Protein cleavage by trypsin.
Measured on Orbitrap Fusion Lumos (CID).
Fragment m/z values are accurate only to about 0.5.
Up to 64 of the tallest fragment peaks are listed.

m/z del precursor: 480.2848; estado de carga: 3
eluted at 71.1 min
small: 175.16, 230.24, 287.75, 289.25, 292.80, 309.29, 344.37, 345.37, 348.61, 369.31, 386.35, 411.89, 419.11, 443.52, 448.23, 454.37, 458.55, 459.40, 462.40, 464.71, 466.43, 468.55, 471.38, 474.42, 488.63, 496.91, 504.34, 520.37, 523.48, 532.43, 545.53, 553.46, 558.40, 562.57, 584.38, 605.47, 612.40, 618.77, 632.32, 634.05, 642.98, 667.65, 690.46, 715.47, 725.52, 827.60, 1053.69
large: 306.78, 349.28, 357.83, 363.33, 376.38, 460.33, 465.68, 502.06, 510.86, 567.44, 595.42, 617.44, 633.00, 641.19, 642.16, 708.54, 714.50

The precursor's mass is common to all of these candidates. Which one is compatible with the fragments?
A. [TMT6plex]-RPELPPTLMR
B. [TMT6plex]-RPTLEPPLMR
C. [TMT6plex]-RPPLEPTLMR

A, [TMT6plex]-RPELPPTLMR.

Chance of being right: 99%
Peak labels:
175.16  y1
289.25  y2-17
306.78  b3^2
309.29  y5^2
357.83  y6^2
363.33  b4^2
386.35  b1
411.89  b5^2
460.33  b6^2
474.42  prec-18^3
502.06  b7-18^2
510.86  b7^2
520.37  y4
558.40  b8-18^2
567.44  b8^2
584.38  a3
595.42  b3-17
612.40  b3
617.44  y5
633.00  b9^2
708.54  b4-17
714.50  y6
715.47  y6+i
725.52  b4
827.60  y7
1053.69  y9